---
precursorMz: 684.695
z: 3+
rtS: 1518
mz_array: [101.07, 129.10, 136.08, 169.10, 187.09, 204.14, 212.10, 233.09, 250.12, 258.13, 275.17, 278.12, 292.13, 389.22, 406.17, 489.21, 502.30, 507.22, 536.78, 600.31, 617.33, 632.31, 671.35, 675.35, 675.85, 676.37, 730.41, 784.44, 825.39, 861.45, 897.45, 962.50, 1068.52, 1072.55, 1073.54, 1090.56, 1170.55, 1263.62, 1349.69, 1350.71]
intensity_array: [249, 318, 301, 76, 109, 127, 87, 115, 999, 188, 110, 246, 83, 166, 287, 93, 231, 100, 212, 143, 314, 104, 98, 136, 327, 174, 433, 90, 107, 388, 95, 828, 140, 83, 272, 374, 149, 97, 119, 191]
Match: GQIIWRNEDGVLAGAAEPR
Confidence in the match: weak, 60%
Precursor neutral mass: 2051.063 Da
Peaks accounted for: 600.31 [y6] | 671.35 [y7] | 784.44 [y8] | 101.07 [Imm-Q]
Further peaks fit a co-eluting peptide: NYQTMLDLNAGK (2+, m/z 684.34): 204.14 [y2] | 275.17 [y3] | 278.12 [b2] | 406.17 [b3] | 502.30 [y5] | 507.22 [b4] | 617.33 [y6] | 730.41 [y7] | 861.45 [y8] | 962.50 [y9] | 1090.56 [y10]

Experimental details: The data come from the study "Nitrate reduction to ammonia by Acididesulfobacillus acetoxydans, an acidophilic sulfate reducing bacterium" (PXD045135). The sample was prepared from Acididesulfobacillus acetoxydans. The sample: strain: DSM 29876; material: cells; medium: anoxic basal medium with glycerol and yeast extract; time: mid-exponential phase; treatment: nitrate as electron acceptor (20 mM nitrate). Protein cleavage by trypsin. Spectra were recorded on Orbitrap Exploris 480 using HCD fragmentation.